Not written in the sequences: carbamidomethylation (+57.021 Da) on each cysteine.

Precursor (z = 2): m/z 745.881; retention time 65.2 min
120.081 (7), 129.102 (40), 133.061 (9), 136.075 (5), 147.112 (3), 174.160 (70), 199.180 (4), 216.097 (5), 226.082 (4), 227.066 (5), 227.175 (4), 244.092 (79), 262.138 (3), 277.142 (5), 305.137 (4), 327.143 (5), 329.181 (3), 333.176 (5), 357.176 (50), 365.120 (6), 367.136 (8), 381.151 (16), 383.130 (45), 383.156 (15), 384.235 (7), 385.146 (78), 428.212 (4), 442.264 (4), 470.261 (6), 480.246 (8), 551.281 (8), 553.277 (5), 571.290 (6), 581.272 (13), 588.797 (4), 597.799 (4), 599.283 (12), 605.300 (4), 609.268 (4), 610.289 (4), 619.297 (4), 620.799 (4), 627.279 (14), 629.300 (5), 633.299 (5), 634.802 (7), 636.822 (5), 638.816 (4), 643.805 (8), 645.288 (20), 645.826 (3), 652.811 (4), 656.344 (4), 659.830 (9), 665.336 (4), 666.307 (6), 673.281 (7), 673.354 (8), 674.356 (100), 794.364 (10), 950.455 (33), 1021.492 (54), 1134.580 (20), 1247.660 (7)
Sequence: DQLIAGVQDAFADK
How sure: 0.99
Modified residues: none; Molecular formula: C65H103N17O23; Share of listed intensity explained: 39%; Measured neutral mass: 1489.747 Da
Fragment ions:
244.092 → b_2
1021.492 → y_10
357.176 → b_3
129.102 → y_1-H2O
950.455 → y_9
1134.580 → y_11
794.364 → y_7
551.281 → y_5
480.246 → y_4
120.081 → imm F
1247.660 → y_12
470.261 → b_4
666.307 → y_6
216.097 → a_2
227.066 → b_2-NH3
333.176 → y_3
226.082 → b_2-H2O
442.264 → a_4
262.138 → y_2
147.112 → y_1
329.181 → a_3

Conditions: Protease used: trypsin. Spectrometer: Q Exactive HF.